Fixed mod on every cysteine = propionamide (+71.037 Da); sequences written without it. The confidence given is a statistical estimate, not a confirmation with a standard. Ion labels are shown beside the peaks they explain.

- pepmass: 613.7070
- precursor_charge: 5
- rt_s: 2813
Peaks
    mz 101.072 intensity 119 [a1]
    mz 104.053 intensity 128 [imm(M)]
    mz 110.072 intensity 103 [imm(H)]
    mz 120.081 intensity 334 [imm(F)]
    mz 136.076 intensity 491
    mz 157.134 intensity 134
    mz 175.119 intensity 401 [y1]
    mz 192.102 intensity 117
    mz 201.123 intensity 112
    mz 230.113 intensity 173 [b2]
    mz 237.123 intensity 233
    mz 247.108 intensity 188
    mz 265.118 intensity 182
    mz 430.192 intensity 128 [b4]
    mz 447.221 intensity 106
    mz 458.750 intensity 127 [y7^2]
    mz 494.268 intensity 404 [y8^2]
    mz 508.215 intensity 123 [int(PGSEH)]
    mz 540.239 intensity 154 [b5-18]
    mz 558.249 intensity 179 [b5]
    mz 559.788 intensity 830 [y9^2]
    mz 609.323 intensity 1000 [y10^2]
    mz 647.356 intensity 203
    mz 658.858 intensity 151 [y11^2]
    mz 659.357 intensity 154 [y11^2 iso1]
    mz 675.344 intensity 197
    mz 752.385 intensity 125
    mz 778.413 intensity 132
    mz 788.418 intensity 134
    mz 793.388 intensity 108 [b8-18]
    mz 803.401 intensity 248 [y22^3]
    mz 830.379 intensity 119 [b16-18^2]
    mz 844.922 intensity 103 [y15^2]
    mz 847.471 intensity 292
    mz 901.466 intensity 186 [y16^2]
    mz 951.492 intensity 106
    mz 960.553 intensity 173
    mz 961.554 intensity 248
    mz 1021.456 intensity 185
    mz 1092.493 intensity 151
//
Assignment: QTAEQVPGSEHVIDADAVVMAFGFRPHR, highly likely
Modified residues: none
Elemental formula: C134H206N40O41S
Calculated mass: 3063.4985 Da
Explained intensity: 60%
Bonds covered: 12 of 27
Neutral mass: 3063.499 Da

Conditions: Digestion was done with trypsin. The spectra were recorded on Q Exactive.